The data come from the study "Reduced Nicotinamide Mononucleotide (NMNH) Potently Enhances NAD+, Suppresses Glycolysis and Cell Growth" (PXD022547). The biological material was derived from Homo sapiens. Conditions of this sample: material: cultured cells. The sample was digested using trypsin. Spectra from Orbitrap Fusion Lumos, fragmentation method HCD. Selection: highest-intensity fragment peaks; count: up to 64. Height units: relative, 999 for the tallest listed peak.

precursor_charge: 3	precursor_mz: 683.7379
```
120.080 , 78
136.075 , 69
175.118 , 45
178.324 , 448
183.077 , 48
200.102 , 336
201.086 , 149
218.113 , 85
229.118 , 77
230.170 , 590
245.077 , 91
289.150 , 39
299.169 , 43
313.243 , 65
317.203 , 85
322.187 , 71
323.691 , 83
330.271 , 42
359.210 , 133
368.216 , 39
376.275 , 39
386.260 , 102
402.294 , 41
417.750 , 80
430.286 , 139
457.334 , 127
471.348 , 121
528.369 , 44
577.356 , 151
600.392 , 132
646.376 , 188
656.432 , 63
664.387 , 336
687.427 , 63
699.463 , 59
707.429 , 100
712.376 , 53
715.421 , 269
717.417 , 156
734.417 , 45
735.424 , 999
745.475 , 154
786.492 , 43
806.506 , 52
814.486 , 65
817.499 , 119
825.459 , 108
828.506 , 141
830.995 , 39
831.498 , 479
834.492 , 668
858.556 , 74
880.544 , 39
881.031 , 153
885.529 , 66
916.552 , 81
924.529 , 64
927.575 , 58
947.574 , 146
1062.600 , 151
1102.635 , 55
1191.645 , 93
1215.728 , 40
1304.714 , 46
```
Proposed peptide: [TMT6plex]-SIFSAVLDELK[TMT6plex]VAQA, near certain, 99%
Formula: C88[13C]8H159N19[15N]2O27 | Precursor error: -0.2 ppm | Explained intensity: 75% | Source protein: Carbamoyl-phosphate synthase [ammonia], mitochondrial (CPS1, P31327) | Taxon: Homo sapiens | Peptide ends: one end was not made by the enzyme | Order not fixed by the main ion series: Q14-A15
Peak identities: y2 at 218.113, y3 at 289.150, y5 at 745.475, y6 at 858.556, y8 at 1102.635, y9 at 1215.728, b1 at 317.203, b2 at 430.286, b3 at 577.356, b4 at 664.387, b5 at 735.424, b6 at 834.492, b7 at 947.574, b8 at 1062.600, b9 at 1191.645, b10 at 1304.714, b11++ at 831.498, b12++ at 881.031, b13++ at 916.552, y2-H2O at 200.102, y2-NH3 at 201.086, b4-H2O at 646.376, b5-H2O at 717.417, a2 at 402.294, a5 at 707.429, int LD at 229.118, int DE at 245.077, int VAQ at 299.169, int K[TMT6plex]V at 457.334, int LK[TMT6plex] at 471.348, int K[TMT6plex]VA at 528.369, int ELK[TMT6plex] at 600.392, int K[TMT6plex]VAQ at 656.432, int ELK[TMT6plex]V at 699.463, int DELK[TMT6plex] at 715.421, Imm-F at 120.080, whole tag at 230.170